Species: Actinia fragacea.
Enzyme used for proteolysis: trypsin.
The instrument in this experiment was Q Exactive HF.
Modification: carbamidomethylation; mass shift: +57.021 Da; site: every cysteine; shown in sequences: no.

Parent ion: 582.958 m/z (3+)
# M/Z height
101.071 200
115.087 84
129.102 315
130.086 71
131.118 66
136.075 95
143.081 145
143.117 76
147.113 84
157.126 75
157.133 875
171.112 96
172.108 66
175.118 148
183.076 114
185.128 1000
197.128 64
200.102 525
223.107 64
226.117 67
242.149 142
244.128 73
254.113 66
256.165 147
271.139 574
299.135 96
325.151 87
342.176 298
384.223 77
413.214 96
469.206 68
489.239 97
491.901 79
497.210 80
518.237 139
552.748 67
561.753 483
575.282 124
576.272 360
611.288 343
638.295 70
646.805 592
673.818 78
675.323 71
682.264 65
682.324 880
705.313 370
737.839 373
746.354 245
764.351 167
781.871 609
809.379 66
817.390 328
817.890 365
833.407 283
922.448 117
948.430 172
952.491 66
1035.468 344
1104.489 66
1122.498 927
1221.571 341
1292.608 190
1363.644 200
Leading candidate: LAAQAAVSSDKESANER
Confidence: 0.99
Mods: none
Molecular formula: C70H119N23O29
Calculated monoisotopic mass: 1745.8544 Da
Share of listed intensity explained: 84%
Bonds covered: 14 of 16
From protein: Cytoplasmic dynein 1 intermediate chain 2-like (LOC116300080, A0A6P8IDY1)
Observed mass: 1745.852 Da
Residues the ladder does not order: A14-E16
Fragment matches: 101.071 = imm. Q | 115.087 = internal-AA-CO | 143.081 = internal-AA | 143.117 = internal-AV-CO | 157.133 = a_2 | 171.112 = internal-AV | 172.108 = internal-AQ-CO | 175.118 = y_1 | 185.128 = b_2 | 200.102 = internal-AQ | 242.149 = internal-AAV | 244.128 = internal-DK | 256.165 = b_3 | 271.139 = internal-AAQ | 342.176 = internal-AAQA | 384.223 = b_4 | 489.239 = y_4 | 518.237 = y_9++ | 552.748 = y_10-H2O++ | 561.753 = y_10++ | 576.272 = y_5 | 611.288 = y_11++ | 638.295 = y_12-NH3++ | 646.805 = y_12++ | 682.324 = y_13++ | 705.313 = y_6 | 737.839 = y_14-NH3++ | 746.354 = y_14++ | 781.871 = y_15++ | 817.390 = y_16++ | 817.890 = y_16++ 13C | 833.407 = y_7 | 948.430 = y_8 | 1035.468 = y_9 | 1104.489 = y_10-H2O | 1122.498 = y_10 | 1221.571 = y_11 | 1292.608 = y_12 | 1363.644 = y_13